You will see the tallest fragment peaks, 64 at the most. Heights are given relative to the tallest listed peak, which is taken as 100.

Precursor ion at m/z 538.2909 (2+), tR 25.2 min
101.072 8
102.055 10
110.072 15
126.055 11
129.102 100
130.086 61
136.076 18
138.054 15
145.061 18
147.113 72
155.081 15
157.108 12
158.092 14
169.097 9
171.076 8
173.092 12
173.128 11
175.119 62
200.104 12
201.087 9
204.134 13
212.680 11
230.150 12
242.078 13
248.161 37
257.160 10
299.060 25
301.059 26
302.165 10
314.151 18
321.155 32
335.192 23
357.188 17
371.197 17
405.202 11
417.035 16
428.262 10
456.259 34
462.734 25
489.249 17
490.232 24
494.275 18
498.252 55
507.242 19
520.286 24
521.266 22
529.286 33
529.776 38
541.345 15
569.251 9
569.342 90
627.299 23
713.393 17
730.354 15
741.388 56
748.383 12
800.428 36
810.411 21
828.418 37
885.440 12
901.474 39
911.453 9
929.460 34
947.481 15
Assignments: 129.102 y1-H2O; 569.342 b5; 147.113 y1; 130.086 y1-NH3; 741.388 b6; 901.474 a8; 529.776 prec-NH3++; 248.161 y2; 828.418 b7; 800.428 a7; 929.460 b8; 456.259 b4; 529.286 prec-H2O++; 335.192 y3; 810.411 b7-H2O; 507.242 y4; 357.188 b3; 371.197 b6++; 713.393 a6; 541.345 a5; 173.092 internal AE-CO; 230.150 y2-H2O; 102.055 E immonium; 428.262 a4; 201.087 internal AE; 911.453 b8-H2O
Peptide matches: {"RAEVLD(cam)STK": 0.90}
PTMs: carbamidomethylation on D6; Elemental formula: C44H78N14O17; Theoretical neutral mass: 1074.5669 Da; Intensity explained: 56%; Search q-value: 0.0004; Protein match: Cytochrome b-c1 complex subunit Rieske, mitochondrial (Uqcrfs1, Q9CR68); Location: 93-101; Precursor neutral mass: 1074.567 Da

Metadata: Taxonomy: Mus musculus. Experimental condition: genotype: wild type; material: bladder; extract: integral membrane fraction (carbonate-extracted); time: adult. Digestion enzyme: trypsin.